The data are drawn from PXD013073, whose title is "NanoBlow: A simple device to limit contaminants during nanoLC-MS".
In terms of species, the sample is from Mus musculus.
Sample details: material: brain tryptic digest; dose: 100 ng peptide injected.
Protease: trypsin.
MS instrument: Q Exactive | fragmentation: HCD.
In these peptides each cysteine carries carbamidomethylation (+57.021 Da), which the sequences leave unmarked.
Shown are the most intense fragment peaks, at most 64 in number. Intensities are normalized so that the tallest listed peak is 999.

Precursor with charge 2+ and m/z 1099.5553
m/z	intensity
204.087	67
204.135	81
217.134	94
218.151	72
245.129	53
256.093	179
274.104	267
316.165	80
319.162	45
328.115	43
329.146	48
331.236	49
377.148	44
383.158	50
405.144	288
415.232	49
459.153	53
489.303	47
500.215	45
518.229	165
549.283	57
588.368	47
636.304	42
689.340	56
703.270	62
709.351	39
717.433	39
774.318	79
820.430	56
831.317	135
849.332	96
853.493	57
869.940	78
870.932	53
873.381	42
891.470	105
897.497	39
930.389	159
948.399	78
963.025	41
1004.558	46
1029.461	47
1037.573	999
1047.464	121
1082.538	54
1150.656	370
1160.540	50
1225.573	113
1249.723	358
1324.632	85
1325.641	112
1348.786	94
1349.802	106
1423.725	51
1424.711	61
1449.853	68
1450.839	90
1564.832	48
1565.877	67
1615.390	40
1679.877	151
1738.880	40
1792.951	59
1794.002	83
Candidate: DSAMIDDTVVIPSHQVSALAK isolated at M+1 (confidence 90%)
Modifications: none | Theoretical neutral mass: 2196.1096 Da | Share of listed intensity explained: 62% | Protein: Ankyrin-2 (Ank2, Q8C8R3) | Protein positions: 918-938 | Measured neutral mass: 2197.096 Da (M+1 peak) | Order taken from the database: D1-A3, P12-S13, H14-Q15, S17-A18, A20-K21
Ion assignments:
| m/z | ion |
|---|---|
| 218.151 | y2 |
| 256.093 | b3-H2O |
| 274.104 | b3 |
| 331.236 | y3 |
| 377.148 | a4 |
| 405.144 | b4 |
| 489.303 | y5 |
| 500.215 | b5-H2O |
| 518.229 | b5 |
| 588.368 | y6 |
| 831.317 | b8-H2O |
| 849.332 | b8 |
| 853.493 | y8 |
| 930.389 | b9-H2O |
| 948.399 | b9 |
| 1029.461 | b10-H2O |
| 1037.573 | y10 |
| 1047.464 | b10 |
| 1150.656 | y11 |
| 1160.540 | b11 |
| 1249.723 | y12 |
| 1348.786 | y13 |
| 1449.853 | y14 |
| 1679.877 | y16 |
| 1792.951 | y17 |